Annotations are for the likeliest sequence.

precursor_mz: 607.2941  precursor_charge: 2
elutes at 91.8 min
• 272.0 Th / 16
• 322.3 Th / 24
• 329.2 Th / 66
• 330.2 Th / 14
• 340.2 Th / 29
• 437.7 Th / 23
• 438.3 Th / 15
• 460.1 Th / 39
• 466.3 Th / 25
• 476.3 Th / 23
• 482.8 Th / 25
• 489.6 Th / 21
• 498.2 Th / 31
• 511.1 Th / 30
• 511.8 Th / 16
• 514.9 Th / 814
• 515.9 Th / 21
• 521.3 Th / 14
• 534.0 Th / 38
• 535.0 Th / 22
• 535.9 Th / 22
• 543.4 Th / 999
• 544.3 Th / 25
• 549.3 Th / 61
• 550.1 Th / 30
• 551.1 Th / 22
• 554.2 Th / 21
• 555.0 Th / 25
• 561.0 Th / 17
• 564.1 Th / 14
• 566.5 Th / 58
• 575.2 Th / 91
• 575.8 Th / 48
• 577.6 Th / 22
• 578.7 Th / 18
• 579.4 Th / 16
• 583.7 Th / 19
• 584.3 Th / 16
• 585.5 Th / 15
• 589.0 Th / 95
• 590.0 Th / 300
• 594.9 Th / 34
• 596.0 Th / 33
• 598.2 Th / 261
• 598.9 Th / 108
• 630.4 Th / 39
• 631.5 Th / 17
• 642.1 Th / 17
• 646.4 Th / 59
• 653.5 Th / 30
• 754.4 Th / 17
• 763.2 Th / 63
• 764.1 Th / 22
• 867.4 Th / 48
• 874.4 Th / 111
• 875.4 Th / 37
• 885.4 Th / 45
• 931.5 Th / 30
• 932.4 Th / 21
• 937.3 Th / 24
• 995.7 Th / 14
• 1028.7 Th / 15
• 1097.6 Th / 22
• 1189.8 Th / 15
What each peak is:
329.2 → y3 +GPR
460.1 → y4 +M
630.4 → y6 +GL
874.4 → y8 +P[Oxidation]M
437.7 → y8^2
931.5 → y9 +G
466.3 → y9^2
514.9 → y10^2 +P
543.4 → y11^2 +G
340.2 → b5
885.4 → b10
322.3 → b5-H2O
867.4 → b10-H2O
598.2 → prec-H2O^2
631.5 → y6 iso1
875.4 → y8 iso1
932.4 → y9 iso1
Putative peptide: GAGPGP[Oxidation]MGLMGPR (prob. 60%); or GAGPGPM[Oxidation]GLMGPR (prob. 20%); or GAGPGPMGLM[Oxidation]GPR (prob. 15%)
Protein: Alpha2 chain of type I collagen (COL1A2, A0A1S7J1Y9) | Position in protein: 87-99

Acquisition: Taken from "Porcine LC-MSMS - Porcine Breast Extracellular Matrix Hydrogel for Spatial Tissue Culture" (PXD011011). The biological material was derived from Sus scrofa domesticus. Sample conditions: material: decellularized breast fatty tissue extracellular matrix. Digestion: trypsin. Spectrometer: LTQ Orbitrap Elite. Low-resolution MS/MS; allow 0.5 m/z on fragment masses.